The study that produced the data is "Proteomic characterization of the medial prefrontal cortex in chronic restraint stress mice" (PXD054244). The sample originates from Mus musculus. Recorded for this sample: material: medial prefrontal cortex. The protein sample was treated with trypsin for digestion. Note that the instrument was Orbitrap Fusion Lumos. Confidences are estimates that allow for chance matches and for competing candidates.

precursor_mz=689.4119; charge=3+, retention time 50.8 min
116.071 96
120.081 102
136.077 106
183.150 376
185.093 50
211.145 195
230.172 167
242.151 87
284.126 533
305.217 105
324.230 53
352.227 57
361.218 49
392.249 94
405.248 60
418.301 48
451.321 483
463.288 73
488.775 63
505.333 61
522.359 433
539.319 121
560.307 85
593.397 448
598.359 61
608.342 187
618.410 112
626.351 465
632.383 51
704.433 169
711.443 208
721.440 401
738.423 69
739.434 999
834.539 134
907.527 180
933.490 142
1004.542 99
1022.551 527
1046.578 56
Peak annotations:
| m/z | ion |
|---|---|
| 120.081 | immonium F |
| 183.150 | internal LP-CO |
| 211.145 | internal LP |
| 242.151 | internal LQ |
| 284.126 | internal PAD |
| 305.217 | tag ion |
| 324.230 | internal PIL |
| 392.249 | b1 |
| 451.321 | y1 |
| 505.333 | y2-NH3 |
| 522.359 | y2 |
| 539.319 | b2 |
| 593.397 | y3 |
| 598.359 | a3 |
| 608.342 | b3-H2O |
| 626.351 | b3 |
| 704.433 | y4-NH3 |
| 711.443 | a4 |
| 739.434 | b4 |
| 834.539 | y5 |
| 907.527 | b6 |
| 1004.542 | b7-H2O |
| 1022.551 | b7 |
Proposed sequence: (+304.21)-SFSLPADPILQAAK(+304.21) [99%]
Modifications: a TMTpro tag on the N-terminus and a TMTpro tag on K14
Formula: C83[13C]14H158N18[15N]4O26
Precursor mass error: +3.4 ppm
Source protein: Protein phosphatase 1 regulatory subunit 3G (Ppp1r3g, Q9CW07)
Protein's organism: Mus musculus
Stretches of unproven order: P5-A6, P8-I9, L10-Q11